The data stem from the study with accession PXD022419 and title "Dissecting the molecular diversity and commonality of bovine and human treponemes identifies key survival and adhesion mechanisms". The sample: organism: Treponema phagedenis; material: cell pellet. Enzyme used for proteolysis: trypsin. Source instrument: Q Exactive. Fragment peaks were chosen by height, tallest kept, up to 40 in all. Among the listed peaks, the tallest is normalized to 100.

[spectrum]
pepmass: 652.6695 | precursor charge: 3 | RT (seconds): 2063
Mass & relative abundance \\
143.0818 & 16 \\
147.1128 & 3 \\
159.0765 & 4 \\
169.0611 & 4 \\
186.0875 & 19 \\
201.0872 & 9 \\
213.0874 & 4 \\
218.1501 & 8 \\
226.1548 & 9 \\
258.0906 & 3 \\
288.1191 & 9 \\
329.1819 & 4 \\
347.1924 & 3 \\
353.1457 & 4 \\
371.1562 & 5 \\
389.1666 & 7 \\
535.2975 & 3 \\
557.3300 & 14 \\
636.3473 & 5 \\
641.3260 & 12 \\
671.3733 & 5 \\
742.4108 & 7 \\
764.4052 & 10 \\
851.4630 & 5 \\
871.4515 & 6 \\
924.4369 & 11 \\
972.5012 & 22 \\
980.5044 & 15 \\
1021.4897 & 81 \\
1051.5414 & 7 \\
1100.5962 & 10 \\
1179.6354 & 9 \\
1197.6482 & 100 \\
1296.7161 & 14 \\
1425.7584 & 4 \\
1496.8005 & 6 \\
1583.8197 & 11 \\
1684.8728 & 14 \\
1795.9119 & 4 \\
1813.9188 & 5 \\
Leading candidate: AAETSAEVPKTEANPLEAK (prob. 0.99)
Chemical formula: C83H138N22O32
Theoretical neutral mass: 1954.9848 Da
Error: +1.0 ppm
Bond coverage: 16 of 18
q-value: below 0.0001
Protein: Protein GrpE (grpE, A0A0B7GTD2)
Residues: 31-49
Precursor neutral mass: 1954.987 Da
Identified fragments: y11 (1197.6482) | y9 (972.5012) | b2 (143.0818) | y5 (557.3300) | y12 (1296.7161) | y16 (1684.8728) | internal-PKTEAN (641.3260) | y15 (1583.8197) | y10 (1100.5962) | internal-SAE (288.1191) | internal-PK (226.1548) | internal-AE (201.0872) | y11-H2O (1179.6354) | y2 (218.1501) | y7 (742.4108) | internal-AETS (389.1666) | y14 (1496.8005) | y8 (871.4515) | y6 (671.3733) | y17 (1813.9188) | y13 (1425.7584) | y17-H2O (1795.9119) | y3-H2O (329.1819) | internal-SA (159.0765) | y1 (147.1128) | y3 (347.1924)
Apparently also in the isolation window: ANVPC[Carbamidomethyl]QTFVNR, 2+, precursor 653.32. Ions: b2 (186.0875) | y4 (535.2975) | y5 (636.3473) | y6 (764.4052) | y7 (924.4369) | y8 (1021.4897)